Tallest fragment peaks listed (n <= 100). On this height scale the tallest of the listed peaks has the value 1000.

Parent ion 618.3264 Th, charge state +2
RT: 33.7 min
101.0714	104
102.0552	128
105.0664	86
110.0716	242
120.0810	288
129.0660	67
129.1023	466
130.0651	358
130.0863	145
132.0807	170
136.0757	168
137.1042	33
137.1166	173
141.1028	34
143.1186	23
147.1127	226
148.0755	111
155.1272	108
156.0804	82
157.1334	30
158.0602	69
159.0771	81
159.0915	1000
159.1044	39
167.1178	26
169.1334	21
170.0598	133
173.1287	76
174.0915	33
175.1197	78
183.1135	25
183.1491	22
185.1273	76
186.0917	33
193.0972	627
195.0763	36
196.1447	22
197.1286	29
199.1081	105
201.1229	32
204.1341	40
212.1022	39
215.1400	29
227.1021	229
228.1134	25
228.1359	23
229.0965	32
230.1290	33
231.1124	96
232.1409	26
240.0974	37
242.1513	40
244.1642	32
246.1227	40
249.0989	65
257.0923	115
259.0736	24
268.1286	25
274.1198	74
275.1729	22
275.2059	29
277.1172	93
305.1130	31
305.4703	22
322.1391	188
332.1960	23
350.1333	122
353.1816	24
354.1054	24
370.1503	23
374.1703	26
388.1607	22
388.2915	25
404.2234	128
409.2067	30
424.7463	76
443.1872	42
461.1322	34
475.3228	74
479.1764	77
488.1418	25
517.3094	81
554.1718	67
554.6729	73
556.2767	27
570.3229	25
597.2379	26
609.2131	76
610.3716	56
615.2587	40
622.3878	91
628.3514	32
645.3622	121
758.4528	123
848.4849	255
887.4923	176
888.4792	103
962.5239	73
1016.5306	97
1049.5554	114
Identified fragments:
147.1127,y1 +K
275.2059,y2 +K
388.2915,y3 +L
475.3228,y4 +S
622.3878,y5 +F
848.4849,y7 +PE
424.7463,y7++
962.5239,y8 +N
1049.5554,y9 +S
274.1198,b2 +WS
388.1607,b3 +N
129.1023,y1-H2O
130.0863,y1-NH3
370.1503,b3-H2O
246.1227,a2
374.1703,int. PEF
102.0552,imm. E
120.0810,imm. F
159.0915,imm. W
Leading candidate: WSNPEFSLKK
Certainty: 99%
Modifications: none; Formula: C58H86N14O16; Monoisotopic mass: 1234.6346 Da; Mass error: +2.9 ppm; Share of listed intensity explained: 34%; Bond coverage: 8 of 9; Protein: ATPase family AAA domain-containing protein 5 (ATAD5, Q96QE3); Observed mass: 1234.638 Da

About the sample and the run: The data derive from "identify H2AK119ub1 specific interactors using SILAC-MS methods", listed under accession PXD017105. Taxon: Homo sapiens. The sample: strain: HEK293T; material: nuclear extract pull-down; extract: mononucleosome pull-down, in-gel digest; bait: H2AK119ub1 mononucleosome and unmodified H2A mononucleosome mixed. Protease for the digest: trypsin. Instrument and fragmentation method: Q Exactive, HCD.